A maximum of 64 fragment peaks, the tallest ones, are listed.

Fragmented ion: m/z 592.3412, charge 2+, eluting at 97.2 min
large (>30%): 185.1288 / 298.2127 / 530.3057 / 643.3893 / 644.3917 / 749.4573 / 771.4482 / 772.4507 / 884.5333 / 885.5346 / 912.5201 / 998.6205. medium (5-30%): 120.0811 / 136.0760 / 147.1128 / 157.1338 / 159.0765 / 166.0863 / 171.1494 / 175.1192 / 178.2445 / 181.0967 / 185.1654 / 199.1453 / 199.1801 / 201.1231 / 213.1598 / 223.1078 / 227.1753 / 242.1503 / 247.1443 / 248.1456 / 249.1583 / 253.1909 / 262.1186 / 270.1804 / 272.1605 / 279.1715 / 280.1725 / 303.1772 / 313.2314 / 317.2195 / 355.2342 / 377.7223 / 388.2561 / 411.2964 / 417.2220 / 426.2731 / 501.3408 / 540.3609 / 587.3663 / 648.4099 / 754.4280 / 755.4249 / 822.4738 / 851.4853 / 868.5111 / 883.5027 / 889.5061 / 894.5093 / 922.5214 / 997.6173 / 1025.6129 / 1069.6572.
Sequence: TGIYTFIAGLK (0.99)
PTMs: none
Monoisotopic mass: 1182.6649 Da
Matched intensity: 23%
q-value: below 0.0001
Neutral mass: 1182.668 Da
Order taken from the database: T1-G2, G9-L10
Assignments: 147.1128 [y1+], 317.2195 [y3+], 388.2561 [y4+], 501.3408 [y5+], 648.4099 [y6+], 749.4573 [y7+], 912.5201 [y8+], 1025.6129 [y9+], 159.0765 [b2+], 272.1605 [b3+], 894.5093 [y8-H2O+], 242.1503 [int(IAG)], 355.2342 [int(IAGL)], 120.0811 [immonium F], 136.0760 [immonium Y]
Likely co-fragmented peptide: LAILQLLNQR, 2+, precursor 591.37. Ions: 175.1192 [y1+], 185.1288 [b2+], 298.2127 [b3+], 303.1772 [y2+], 411.2964 [b4+], 417.2220 [y3+], 530.3057 [y4+], 643.3893 [y5+], 771.4482 [y6+], 884.5333 [y7+], 997.6173 [y8+]

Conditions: The sample under study is from Moorella thermoacetica ATCC 39073. Experimental condition: strain: ATCC 39073. The peptides come from proteins digested with trypsin. MS instrument: Orbitrap Fusion Lumos | fragmentation: HCD.